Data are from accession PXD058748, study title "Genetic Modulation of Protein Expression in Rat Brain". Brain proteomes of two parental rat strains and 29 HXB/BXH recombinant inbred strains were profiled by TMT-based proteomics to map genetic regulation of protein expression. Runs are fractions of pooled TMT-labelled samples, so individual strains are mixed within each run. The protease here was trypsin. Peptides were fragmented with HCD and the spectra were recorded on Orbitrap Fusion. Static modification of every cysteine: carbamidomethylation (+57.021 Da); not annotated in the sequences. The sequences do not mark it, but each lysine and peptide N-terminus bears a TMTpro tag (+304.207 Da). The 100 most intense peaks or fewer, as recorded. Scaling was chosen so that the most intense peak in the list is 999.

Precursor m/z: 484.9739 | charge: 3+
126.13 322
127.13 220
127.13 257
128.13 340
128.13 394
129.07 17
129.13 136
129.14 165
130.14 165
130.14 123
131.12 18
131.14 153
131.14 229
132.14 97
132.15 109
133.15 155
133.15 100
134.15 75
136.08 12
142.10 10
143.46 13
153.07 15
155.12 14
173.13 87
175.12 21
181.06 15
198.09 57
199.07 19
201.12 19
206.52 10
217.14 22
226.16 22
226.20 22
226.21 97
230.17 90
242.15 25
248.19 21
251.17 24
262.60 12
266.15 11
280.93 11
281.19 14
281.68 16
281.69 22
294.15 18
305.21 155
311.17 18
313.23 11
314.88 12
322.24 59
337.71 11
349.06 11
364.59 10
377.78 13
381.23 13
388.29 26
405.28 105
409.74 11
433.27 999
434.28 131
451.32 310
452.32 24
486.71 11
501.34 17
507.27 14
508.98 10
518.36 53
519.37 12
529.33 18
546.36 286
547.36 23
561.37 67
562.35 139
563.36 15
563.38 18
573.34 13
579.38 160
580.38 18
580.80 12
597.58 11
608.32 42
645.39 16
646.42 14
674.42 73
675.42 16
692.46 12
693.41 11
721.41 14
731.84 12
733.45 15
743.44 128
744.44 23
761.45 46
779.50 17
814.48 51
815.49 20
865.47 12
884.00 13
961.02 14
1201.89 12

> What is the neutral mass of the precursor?
1451.900 Da; that is (m/z − 1.00728) times 3.

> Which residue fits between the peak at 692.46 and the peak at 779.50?
It works out to 87.04, which fits serine (S) (residue mass 87.03).

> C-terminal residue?
Lysine, K.

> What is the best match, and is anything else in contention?
QIQSLQK (prob. 95%)

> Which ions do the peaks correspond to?
  126.13 reporter
  127.13 reporter
  127.13 reporter
  128.13 reporter
  128.13 reporter
  129.13 reporter
  129.14 reporter
  130.14 reporter
  130.14 reporter
  131.14 reporter
  131.14 reporter
  132.14 reporter
  132.15 reporter
  133.15 reporter
  133.15 reporter
  134.15 reporter
  173.13 internal SL-CO
  201.12 internal SL
  226.16 y1 2+
  242.15 internal IQ
  281.68 y2-NH3 2+
  305.21 cleaved tag
  405.28 a1
  433.27 b1
  434.28 b1 isotope
  451.32 y1
  452.32 y1 isotope
  518.36 a2
  519.37 a2 isotope
  529.33 b2-NH3
  546.36 b2
  547.36 b2 isotope
  561.37 y2-H2O
  562.35 y2-NH3
  563.36 y2-NH3 isotope
  579.38 y2
  580.38 y2 isotope
  646.42 a3
  674.42 b3
  675.42 b3 isotope
  692.46 y3
  733.45 a4
  743.44 b4-H2O
  744.44 b4-H2O isotope
  761.45 b4
  779.50 y4

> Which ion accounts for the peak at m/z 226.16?
The peak at m/z 226.16 comes from y1 2+, that is, the last residue (K), charge 2+.

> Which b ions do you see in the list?
b1, b2, b3 and b4.

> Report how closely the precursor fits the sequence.
The m/z should be 484.9725 in theory, so the error is +2.9 ppm.

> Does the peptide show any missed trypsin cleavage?
The peptide contains none.